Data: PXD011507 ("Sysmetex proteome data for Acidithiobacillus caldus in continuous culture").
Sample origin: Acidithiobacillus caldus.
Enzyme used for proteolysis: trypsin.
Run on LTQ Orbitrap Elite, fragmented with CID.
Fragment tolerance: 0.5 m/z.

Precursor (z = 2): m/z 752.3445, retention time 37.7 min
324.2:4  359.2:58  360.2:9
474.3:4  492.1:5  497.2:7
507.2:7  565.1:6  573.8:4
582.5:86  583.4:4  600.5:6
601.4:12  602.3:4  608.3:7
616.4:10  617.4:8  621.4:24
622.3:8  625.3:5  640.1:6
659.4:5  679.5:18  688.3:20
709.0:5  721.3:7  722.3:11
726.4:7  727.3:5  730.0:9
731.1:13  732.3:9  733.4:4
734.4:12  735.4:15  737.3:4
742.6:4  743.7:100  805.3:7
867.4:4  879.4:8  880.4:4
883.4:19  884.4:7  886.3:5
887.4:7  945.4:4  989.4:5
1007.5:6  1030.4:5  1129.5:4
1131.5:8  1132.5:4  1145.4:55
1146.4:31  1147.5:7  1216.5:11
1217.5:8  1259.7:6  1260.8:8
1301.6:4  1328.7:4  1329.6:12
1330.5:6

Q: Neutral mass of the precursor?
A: Result 1502.674 Da; calc: (m/z − 1.00728) × 2.

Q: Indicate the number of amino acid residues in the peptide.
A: It contains 12 residues.

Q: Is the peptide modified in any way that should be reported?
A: Yep: cyclisation to pyroglutamate on the N-terminus.

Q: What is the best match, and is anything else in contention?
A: {"(pyro)-QNDRQEEFDAIR": "99%"}

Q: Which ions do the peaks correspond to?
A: b3-NH3 = 324.2, y3 = 359.2, y3 isotope = 360.2, y4 = 474.3, b4 = 497.2, y9++ = 582.5, b5-NH3 = 608.3, y5 = 621.4, y5 isotope = 622.3, b5 = 625.3, a6 = 726.4, b6-NH3 = 737.3, precursor-H2O++ = 743.7, y7 = 879.4, y7 isotope = 880.4, b7 = 883.4, b7 isotope = 884.4, y8-H2O = 989.4, y8 = 1007.5, b8 = 1030.4, b9 = 1145.4, b9 isotope = 1146.4, b10 = 1216.5, b10 isotope = 1217.5, a11 = 1301.6, b11 = 1329.6, b11 isotope = 1330.5